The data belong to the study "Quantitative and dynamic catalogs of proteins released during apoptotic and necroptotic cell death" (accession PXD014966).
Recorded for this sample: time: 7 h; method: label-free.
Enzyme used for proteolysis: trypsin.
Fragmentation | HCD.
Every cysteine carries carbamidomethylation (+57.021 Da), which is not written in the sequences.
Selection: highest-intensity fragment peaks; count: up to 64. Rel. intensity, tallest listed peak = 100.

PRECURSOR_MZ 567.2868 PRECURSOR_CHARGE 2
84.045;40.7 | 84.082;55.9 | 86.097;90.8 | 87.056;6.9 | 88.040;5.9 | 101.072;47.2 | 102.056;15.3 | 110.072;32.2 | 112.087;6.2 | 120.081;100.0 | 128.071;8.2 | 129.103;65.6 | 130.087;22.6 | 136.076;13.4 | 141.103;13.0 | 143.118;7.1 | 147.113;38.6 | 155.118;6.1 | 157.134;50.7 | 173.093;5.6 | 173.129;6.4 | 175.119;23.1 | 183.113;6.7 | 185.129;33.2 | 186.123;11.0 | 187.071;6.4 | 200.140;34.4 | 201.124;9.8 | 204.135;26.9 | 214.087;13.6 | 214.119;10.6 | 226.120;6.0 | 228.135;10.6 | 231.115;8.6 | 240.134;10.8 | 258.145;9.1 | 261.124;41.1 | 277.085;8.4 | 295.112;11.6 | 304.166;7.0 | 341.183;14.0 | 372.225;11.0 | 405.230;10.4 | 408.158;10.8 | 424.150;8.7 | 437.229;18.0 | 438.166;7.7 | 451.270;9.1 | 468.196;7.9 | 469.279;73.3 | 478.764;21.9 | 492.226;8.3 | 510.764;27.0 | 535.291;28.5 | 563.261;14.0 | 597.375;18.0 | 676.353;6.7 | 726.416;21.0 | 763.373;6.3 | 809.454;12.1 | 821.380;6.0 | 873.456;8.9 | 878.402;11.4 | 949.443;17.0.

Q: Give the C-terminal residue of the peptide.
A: K, that is, lysine.

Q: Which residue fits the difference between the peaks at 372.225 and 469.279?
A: The observed gap, 97.054, agrees with the residue mass of proline (P), 97.053.

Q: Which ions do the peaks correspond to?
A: 147.11 [y1+]; 204.14 [y2+]; 372.23 [y4+]; 469.28 [y5+]; 597.38 [y6+]; 726.42 [y7+]; 873.46 [y8+]; 437.23 [y8++]; 510.76 [y9++]; 261.12 [b2+]; 408.16 [b3+]; 129.10 [y1-H2O+]; 130.09 [y1-NH3+]; 186.12 [y2-H2O+]; 258.15 [y3-NH3+]; 809.45 [y8-CH4SO+]; 405.23 [y8-CH4SO++]; 478.76 [y9-CH4SO++]; 535.29 [prec-CH4SO++]; 226.12 [int PAG]; 84.05 [imm E-H2O]; 84.08 [imm K-NH3]; 102.06 [imm E]; 120.08 [imm F]

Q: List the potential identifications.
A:
#1 (ac)-AFM(ox)EKPPAGK - 0.99

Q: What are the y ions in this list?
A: y1, y2, y4, y5, y6, y7, y8 and y9.

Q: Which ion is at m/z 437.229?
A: m/z 437.229 represents y8++, namely the last 8 residues (MEKPPAGK), charge 2+.

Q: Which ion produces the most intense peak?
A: m/z 120.081 represents imm F, namely the immonium ion of phenylalanine.